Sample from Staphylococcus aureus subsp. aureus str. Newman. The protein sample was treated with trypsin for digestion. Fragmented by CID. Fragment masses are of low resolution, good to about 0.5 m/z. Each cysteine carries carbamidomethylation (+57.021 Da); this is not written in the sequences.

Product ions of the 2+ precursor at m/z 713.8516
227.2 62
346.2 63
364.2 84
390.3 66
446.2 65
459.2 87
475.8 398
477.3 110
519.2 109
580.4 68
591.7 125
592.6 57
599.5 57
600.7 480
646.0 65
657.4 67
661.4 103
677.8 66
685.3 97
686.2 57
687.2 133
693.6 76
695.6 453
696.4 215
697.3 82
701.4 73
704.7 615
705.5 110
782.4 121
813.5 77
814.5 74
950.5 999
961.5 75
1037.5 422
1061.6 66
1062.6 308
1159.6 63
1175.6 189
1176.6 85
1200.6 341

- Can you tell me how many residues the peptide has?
  A total of 12 residues.

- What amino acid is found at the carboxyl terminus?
  Arginine, R.

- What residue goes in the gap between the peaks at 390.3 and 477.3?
  The peaks are 87.0 apart, matching serine (S) with residue mass 87.0.

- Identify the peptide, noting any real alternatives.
  ILYSPASDQNYR (high, 99%)

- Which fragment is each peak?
  b2 = 227.2, b3 = 390.3, b4-H2O = 459.2, y8 2+ = 475.8, b4 = 477.3, y9 2+ = 519.2, y4 = 580.4, y10-H2O 2+ = 591.7, y10 2+ = 600.7, y11 2+ = 657.4, parent-H2O 2+ = 704.7, y6 = 782.4, y8 = 950.5, y9 = 1037.5, a10 = 1061.6, y10 = 1200.6

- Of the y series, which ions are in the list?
  y4, y6, y8, y9, y10 and y11.

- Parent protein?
  Uncharacterized protein (NWMN_0413, A0A0H3KAX8), residues 129 to 140.